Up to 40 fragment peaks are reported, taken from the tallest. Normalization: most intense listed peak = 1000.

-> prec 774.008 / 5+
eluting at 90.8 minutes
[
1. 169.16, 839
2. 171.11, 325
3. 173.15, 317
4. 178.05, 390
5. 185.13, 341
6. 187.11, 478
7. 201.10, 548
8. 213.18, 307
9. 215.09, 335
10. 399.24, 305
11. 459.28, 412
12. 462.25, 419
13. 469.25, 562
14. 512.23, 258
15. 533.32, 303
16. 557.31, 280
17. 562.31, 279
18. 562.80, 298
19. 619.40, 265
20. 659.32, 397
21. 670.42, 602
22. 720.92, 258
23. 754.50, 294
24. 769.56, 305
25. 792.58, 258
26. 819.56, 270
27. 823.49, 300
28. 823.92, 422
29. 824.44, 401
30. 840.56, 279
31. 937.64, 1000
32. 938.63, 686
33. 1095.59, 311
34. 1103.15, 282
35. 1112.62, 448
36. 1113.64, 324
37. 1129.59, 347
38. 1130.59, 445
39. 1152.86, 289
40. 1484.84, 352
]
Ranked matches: {"VDPVNFKLLSHSLLVTLAC(+57.02)HHPSDFTPAVHASLDK": 0.90}
Calculated mass: 3864.9985 Da | Backbone bonds with an ion: 10 of 34 | Order taken from the database: V1-D2, P3-V4, N5-S10, H11-H21, P22-T26, S32-K35
Annotated peaks: 462.25 [y4], 533.32 [y5], 670.42 [y6], 769.56 [y7], 840.56 [y8], 937.64 [y9], 469.25 [y9(2+)], 1484.84 [y14], 1152.86 [y31(3+)], 215.09 [b2], 557.31 [b10(2+)], 187.11 [a2], 938.63 [y9 M+1]

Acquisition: Protease used: trypsin. Fragmentation technique: HCD. MS2 resolution: low (0.5 m/z tolerance).